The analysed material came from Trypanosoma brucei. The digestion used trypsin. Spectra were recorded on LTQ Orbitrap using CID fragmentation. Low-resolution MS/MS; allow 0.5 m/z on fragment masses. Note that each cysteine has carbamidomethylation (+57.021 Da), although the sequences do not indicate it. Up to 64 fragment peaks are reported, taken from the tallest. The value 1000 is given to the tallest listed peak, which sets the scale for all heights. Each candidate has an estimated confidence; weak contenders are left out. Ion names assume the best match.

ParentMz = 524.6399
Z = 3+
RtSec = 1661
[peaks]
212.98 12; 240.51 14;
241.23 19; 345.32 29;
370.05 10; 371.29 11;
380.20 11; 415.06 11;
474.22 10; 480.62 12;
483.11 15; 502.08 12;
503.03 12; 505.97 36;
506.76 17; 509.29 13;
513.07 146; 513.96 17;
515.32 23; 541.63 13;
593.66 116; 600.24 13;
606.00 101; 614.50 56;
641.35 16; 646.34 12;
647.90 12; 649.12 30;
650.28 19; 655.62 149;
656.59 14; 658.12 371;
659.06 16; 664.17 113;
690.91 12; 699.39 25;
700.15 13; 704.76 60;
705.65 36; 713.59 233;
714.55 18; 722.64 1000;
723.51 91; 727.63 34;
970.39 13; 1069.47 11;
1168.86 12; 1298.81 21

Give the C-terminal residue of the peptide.
K, lysine.

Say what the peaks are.
- 722.64: y(12)++
- 658.12: y(11)++
- 713.59: b(12)++ or y(12)-H2O++
- 593.66: y(10)++
- 664.17: b(11)++
- 614.50: b(10)++
- 649.12: y(11)-H2O++
- 345.32: y(3)+

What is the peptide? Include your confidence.
KEELSLIREEVVK [very high]

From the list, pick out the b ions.
b10 and b11.

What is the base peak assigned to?
For m/z 722.64, the assignment is y(12)++: the last 12 residues (EELSLIREEVVK), charge 2+.

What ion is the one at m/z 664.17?
The signal at m/z 664.17 is annotated b(11)++: the first 11 residues (KEELSLIREEV), charge 2+.

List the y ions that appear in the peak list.
y3, y10, y11 and y12.